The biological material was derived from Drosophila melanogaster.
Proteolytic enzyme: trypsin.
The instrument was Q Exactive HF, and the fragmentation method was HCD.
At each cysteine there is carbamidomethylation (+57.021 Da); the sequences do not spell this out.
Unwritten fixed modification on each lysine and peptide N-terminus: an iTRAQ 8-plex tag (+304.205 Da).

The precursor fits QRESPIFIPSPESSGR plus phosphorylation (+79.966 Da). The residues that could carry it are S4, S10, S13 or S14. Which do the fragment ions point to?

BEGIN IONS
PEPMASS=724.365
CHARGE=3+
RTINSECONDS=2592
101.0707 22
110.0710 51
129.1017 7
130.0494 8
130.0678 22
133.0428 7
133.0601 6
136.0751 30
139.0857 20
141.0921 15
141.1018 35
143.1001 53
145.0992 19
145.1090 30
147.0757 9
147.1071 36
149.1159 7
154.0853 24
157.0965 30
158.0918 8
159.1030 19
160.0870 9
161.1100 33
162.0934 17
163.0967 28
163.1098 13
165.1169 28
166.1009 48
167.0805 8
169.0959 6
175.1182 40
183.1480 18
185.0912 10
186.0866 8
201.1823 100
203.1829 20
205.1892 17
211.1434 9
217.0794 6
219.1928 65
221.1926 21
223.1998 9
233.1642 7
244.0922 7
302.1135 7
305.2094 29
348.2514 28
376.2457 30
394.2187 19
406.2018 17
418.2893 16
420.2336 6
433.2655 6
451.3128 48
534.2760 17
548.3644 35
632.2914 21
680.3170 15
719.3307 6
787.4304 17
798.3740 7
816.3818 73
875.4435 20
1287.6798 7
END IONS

y7 at 719.3307 and y8 at 816.3818: consistent with S4, not with S10. What is seen for y4 at 406.2018, y6 at 632.2914 and y8 at 816.3818 fits S4 and does not fit S13. y4 at 406.2018, y6 at 632.2914 and y8 at 816.3818 can be explained by S4 but not by S14. The modification lies on S4, hence QRES(+79.97)PIFIPSPESSGR.

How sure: 0.99
Peak identities: {"101.07": "imm. Q", "158.09": "y1-17", "160.09": "y3(2+)", "175.12": "y1", "305.21": "intact tag", "394.22": "b4-98(2+)", "406.20": "y4", "433.27": "b1", "632.29": "y6", "719.33": "y7", "787.43": "b4-98", "798.37": "y8-18", "816.38": "y8"}